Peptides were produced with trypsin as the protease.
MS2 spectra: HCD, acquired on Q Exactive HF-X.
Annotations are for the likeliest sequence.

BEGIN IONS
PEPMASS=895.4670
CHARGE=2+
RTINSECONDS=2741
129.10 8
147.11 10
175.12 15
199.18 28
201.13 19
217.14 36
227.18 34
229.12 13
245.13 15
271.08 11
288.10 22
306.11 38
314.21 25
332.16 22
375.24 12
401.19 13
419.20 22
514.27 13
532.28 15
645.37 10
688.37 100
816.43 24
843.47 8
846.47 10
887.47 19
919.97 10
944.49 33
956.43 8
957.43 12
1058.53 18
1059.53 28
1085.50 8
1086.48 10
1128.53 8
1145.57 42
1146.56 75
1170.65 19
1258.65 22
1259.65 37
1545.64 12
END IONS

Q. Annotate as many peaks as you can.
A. y1 at 175.12, y3 at 375.24, y6 at 688.37, y7 at 816.43, y8 at 887.47, y9 at 944.49, y10 at 1058.53, y11 at 1145.57, y12 at 1258.65, b2 at 227.18, b3 at 314.21, b4 at 532.28, b5 at 645.37, y11-NH3 at 1128.53, b4-H2O at 514.27, a2 at 199.18, int(LS) at 201.13, int(SW(+31.99)-H2O) at 288.10, int(SW(+31.99)) at 306.11, int(W(+31.99)L) at 332.16, int(LSW(+31.99)-H2O) at 401.19, int(LSW(+31.99)) at 419.20

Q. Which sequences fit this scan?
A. ILSW(+31.99)LSNGAQPSETVR
ID confidence: 90%